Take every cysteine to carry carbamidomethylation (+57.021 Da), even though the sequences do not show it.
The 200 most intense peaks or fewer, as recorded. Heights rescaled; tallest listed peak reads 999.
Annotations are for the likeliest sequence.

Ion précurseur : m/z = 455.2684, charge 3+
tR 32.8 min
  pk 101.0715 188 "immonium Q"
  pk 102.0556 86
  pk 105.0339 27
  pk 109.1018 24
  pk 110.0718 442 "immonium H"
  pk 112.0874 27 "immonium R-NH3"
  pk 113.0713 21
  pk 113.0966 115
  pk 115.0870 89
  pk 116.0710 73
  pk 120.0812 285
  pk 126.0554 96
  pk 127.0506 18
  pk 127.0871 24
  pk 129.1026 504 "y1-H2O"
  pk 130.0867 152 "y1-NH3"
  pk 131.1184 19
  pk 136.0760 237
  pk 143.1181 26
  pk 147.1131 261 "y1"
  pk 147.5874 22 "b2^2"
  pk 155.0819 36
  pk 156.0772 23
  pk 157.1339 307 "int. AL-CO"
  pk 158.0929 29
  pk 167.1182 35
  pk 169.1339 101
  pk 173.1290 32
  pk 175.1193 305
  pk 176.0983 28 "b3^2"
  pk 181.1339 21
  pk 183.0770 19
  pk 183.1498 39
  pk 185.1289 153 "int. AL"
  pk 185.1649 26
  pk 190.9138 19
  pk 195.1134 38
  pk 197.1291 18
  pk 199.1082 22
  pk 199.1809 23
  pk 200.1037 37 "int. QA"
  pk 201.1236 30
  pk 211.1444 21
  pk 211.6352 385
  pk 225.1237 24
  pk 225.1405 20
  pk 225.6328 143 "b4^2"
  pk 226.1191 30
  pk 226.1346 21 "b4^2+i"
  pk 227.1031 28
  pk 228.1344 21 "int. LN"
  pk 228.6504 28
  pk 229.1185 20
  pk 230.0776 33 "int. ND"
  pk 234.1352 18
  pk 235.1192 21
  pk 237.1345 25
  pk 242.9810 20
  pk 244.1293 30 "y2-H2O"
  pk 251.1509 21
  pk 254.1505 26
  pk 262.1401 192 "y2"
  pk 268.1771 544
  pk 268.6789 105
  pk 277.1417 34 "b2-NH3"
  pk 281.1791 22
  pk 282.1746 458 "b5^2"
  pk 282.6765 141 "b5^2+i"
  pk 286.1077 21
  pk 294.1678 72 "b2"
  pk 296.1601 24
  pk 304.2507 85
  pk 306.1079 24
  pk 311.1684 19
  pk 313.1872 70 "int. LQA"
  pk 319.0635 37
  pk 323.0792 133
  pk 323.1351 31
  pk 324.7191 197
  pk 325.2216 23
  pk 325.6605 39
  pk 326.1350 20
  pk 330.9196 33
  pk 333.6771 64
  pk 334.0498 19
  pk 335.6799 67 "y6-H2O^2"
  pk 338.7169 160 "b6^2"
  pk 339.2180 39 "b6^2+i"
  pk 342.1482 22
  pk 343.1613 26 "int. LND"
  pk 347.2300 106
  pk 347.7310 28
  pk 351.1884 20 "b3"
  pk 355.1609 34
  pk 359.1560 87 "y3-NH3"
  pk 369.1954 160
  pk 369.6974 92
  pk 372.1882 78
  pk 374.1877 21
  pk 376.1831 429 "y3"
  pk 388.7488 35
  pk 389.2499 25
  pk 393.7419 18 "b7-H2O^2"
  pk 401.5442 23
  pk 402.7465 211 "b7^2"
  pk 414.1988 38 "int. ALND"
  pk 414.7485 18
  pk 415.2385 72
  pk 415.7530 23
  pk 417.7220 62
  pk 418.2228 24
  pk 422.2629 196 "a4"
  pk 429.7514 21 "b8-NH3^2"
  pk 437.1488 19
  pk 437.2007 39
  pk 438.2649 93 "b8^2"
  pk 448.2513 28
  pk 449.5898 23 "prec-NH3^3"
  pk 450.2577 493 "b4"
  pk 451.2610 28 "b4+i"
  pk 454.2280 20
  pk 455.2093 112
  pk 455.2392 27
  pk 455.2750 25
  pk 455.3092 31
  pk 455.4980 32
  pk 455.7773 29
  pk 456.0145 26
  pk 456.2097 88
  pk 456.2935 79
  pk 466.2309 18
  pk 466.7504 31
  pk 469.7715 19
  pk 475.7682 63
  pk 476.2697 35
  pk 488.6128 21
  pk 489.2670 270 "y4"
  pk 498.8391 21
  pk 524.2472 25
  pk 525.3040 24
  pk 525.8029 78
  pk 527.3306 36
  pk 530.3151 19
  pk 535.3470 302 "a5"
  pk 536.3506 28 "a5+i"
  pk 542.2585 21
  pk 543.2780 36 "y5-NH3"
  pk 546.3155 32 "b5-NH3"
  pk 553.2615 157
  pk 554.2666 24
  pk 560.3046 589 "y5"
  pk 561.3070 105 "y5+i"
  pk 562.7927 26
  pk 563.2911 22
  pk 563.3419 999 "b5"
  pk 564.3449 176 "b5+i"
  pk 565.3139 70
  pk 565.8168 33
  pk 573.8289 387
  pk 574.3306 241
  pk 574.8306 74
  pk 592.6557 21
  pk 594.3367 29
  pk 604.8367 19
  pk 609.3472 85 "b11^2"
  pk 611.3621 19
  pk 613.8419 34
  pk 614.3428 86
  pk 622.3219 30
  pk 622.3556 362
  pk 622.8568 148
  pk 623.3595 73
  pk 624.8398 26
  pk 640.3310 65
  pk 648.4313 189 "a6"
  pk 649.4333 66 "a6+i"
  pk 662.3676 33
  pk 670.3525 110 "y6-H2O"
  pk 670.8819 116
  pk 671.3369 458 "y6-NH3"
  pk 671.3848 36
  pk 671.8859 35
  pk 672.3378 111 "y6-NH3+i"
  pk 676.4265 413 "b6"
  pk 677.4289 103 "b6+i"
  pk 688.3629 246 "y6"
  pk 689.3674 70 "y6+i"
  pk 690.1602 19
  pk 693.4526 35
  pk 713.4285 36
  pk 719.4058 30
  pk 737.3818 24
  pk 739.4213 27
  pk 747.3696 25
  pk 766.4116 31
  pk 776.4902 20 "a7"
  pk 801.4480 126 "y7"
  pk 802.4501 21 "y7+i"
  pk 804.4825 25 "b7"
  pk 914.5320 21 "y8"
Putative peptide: HRGVLLQALNDK (0.99)
Chemical formula: C59H102N20O17
Calculated monoisotopic mass: 1362.7732 Da
Bond coverage: 10 of 11
Protein: Kinesin-like protein KIF1B (KIF1B, O60333)
Taxon: Homo sapiens

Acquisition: Sample: Homo sapiens. Experimental condition: strain: HEK293; material: cells; fraction: 10. The digestion used trypsin. Fragmentation technique: HCD.